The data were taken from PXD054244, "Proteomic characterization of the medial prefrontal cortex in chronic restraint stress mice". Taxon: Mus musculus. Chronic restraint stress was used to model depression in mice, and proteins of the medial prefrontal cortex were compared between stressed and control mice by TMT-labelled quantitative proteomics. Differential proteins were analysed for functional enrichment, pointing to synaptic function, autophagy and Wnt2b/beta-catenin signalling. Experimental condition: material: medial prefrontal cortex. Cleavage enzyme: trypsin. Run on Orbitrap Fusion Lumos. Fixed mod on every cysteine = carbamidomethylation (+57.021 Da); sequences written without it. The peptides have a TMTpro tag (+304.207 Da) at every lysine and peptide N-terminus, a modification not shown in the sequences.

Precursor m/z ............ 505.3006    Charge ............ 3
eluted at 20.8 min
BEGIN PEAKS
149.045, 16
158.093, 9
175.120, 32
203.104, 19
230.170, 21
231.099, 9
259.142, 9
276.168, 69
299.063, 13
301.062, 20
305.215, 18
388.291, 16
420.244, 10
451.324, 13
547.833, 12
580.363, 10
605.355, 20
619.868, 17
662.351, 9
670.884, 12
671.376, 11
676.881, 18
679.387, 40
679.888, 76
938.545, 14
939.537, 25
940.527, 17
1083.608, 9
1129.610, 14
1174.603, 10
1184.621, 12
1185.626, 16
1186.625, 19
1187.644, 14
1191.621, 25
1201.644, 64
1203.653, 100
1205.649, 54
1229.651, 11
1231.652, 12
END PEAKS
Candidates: {"DKVTGETR": "secure, 99%"}
Modified residues: only the fixed ones
Chemical formula: C52[13C]14H114N14[15N]4O21
Calculated monoisotopic mass: 1512.8757 Da
Explained intensity: 20%
Bond coverage: 4 of 7
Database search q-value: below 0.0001
From protein: Paralemmin-1 (Palm, Q9Z0P4)
Location: 178-185
Precursor neutral mass: 1512.880 Da
Fragment ions:
175.12 → y1
276.17 → y2
662.35 → y6
547.83 → y7++
420.24 → b1
619.87 → b6++
158.09 → y1-NH3
259.14 → y2-NH3
305.22 → whole tag